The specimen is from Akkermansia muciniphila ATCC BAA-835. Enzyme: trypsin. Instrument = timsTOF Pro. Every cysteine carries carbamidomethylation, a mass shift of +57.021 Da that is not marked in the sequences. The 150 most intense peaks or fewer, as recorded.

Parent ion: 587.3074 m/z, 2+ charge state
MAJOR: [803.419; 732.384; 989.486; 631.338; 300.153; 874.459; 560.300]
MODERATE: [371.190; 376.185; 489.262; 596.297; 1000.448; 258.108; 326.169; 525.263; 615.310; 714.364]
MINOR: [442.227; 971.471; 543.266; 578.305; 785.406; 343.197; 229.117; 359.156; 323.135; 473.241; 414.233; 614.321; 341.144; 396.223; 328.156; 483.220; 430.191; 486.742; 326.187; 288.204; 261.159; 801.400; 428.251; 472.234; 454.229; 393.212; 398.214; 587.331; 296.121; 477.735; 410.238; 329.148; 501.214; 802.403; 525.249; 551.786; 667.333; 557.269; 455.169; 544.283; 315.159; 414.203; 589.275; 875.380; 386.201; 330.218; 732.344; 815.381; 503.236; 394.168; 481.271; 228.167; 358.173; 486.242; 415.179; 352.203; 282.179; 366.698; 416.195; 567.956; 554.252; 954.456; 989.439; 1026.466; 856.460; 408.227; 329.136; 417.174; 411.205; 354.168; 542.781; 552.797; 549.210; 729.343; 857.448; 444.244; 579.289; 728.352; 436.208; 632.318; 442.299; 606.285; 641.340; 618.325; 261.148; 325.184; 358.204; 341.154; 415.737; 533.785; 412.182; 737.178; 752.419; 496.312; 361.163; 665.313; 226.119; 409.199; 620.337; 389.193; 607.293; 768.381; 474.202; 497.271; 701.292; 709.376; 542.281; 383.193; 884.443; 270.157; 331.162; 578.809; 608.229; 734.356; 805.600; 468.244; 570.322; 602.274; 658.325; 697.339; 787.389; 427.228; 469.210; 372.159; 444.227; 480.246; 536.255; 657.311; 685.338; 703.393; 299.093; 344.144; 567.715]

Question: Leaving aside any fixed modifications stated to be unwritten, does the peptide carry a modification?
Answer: No reportable modification.

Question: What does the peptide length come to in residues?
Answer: 12 residues.

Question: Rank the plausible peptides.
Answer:
1) ALDAATAALDNK: very high, 99%

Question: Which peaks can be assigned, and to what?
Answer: 229.117 -> int. LD | 258.108 -> int. DAA | 300.153 -> b3 | 343.197 -> a4 | 358.173 -> y3-H2O | 359.156 -> y3-NH3 | 366.698 -> y7^2 | 371.190 -> b4 | 376.185 -> y3 | 393.212 -> y8-H2O^2 | 414.233 -> a5 | 442.227 -> b5 | 472.234 -> y4-NH3 | 486.242 -> y10-H2O^2 | 489.262 -> y4 | 525.263 -> b6-H2O | 542.781 -> y11-H2O^2 | 551.786 -> y11^2 | 560.300 -> y5 | 578.305 -> precursor-H2O^2 | 578.809 -> precursor-H2O^2+i | 596.297 -> b7-H2O | 631.338 -> y6 | 667.333 -> b8-H2O | 732.384 -> y7 | 785.406 -> y8-H2O | 803.419 -> y8 | 874.459 -> y9 | 971.471 -> y10-H2O | 989.486 -> y10

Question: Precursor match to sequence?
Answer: We calculate m/z 587.3091, so the error is -3.0 ppm.